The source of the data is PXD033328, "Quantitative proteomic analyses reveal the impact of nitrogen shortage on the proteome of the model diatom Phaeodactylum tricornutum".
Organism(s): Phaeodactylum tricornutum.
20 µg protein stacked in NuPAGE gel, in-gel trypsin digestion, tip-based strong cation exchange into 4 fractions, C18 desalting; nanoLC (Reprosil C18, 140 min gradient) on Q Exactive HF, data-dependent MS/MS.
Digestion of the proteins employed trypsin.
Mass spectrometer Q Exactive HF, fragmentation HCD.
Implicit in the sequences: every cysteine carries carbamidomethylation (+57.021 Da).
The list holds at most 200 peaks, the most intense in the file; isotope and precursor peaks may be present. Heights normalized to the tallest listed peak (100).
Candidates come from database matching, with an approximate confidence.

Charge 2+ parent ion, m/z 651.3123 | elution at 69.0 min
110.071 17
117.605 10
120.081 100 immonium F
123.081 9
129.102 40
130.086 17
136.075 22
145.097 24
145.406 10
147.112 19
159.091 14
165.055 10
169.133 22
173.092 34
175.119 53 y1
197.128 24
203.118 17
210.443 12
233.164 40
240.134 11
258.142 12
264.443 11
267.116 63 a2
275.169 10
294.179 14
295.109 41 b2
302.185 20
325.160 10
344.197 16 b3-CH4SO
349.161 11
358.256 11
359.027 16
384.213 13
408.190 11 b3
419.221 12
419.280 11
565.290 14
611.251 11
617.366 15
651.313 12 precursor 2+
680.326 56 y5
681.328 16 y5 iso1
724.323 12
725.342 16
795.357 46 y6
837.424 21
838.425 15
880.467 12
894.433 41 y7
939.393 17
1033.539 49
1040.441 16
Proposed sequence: M[Oxidation]FLVDFETQR (firm)
Elemental formula: C58H88N14O18S
Calculated mass: 1300.6122 Da
Mass error: -1.6 ppm
Cleavages seen: 5 of 9
From protein: glutamate synthase (ferredoxin) (GltX, B7GAZ5)
Position in protein: 479-488
Observed mass: 1300.610 Da